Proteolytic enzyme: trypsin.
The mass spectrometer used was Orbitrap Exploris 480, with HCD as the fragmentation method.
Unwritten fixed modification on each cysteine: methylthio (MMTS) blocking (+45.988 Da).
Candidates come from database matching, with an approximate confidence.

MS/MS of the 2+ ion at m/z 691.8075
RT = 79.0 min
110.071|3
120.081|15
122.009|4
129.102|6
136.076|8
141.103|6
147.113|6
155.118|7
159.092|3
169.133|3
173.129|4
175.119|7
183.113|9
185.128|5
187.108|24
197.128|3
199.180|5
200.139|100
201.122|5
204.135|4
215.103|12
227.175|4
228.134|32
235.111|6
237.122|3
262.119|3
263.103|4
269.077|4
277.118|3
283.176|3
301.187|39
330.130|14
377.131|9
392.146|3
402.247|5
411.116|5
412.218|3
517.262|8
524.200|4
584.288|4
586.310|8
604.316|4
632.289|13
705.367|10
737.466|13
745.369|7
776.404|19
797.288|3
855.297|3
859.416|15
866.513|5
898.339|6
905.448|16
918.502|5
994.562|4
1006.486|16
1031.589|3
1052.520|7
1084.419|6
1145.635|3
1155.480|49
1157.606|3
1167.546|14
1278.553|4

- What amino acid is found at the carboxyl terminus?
  Residue: lysine (K).

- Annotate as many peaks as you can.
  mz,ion
147.113,y1
204.135,y2
301.187,y3
517.262,y5
632.289,y6
745.369,y7
859.416,y8
1006.486,y9
1155.480,y10
228.134,b2
377.131,b3
524.200,b4
129.102,y1-H2O
187.108,y2-NH3
283.176,y3-H2O
412.218,y4-H2O
200.139,a2
262.119,internal-FN
411.116,internal-CFN
120.081,Imm-F

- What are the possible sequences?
  NICFNIDSEPGK
Chance of being right: 0.99